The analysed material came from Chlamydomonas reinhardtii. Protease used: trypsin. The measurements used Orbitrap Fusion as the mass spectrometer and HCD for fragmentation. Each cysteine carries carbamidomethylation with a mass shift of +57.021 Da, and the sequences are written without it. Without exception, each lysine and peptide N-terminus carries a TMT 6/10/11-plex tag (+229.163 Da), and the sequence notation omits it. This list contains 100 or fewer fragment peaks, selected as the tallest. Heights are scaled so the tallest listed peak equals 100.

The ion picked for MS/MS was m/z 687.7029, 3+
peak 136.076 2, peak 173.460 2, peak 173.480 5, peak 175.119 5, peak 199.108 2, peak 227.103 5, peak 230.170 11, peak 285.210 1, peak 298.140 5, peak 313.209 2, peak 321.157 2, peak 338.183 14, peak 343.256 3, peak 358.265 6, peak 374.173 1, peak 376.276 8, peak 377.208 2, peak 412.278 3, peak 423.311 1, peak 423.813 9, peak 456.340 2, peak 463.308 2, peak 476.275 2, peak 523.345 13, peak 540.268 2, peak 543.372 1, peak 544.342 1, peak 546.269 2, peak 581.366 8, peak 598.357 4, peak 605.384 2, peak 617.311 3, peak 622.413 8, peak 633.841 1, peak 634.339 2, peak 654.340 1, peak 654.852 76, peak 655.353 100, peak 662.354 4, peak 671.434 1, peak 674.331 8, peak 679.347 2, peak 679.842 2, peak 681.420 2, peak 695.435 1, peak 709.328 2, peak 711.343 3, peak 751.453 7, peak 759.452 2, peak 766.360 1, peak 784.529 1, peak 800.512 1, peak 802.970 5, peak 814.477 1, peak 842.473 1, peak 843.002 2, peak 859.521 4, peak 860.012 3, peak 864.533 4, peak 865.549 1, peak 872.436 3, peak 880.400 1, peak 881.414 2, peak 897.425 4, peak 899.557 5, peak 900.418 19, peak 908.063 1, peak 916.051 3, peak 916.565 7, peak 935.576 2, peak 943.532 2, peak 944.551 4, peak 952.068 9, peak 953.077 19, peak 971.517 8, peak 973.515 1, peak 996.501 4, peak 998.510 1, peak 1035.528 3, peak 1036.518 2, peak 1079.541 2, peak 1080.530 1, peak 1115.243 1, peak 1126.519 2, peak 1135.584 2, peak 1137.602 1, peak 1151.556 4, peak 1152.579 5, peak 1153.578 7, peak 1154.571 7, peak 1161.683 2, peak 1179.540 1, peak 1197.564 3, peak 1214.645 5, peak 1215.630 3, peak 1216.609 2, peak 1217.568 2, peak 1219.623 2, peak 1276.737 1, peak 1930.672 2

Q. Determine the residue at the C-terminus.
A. K = lysine.

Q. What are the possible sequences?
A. SDNAGPEPEALEVFK (confidence 0.99)

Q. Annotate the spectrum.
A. 230.17: tag ion, 358.27: y1-H2O, 376.28: y1, 523.35: y2, 546.27: b3, 605.38: y3-NH3, 617.31: b4, 622.41: y3, 674.33: b5, 751.45: y4, 864.53: y5, 872.44: a7, 900.42: b7, 935.58: y6, 1126.52: b9, 1161.68: y8, 1179.54: b10-H2O, 1197.56: b10

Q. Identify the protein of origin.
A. Choice-of-anchor I domain-containing protein (CHLRE_08g359300v5, A8JGF3), residues 489 to 503.

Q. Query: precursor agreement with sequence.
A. Calculated m/z: 687.7017; error: +1.8 ppm.

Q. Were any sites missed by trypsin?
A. None were missed.

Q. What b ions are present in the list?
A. b3, b4, b5, b7, b9 and b10.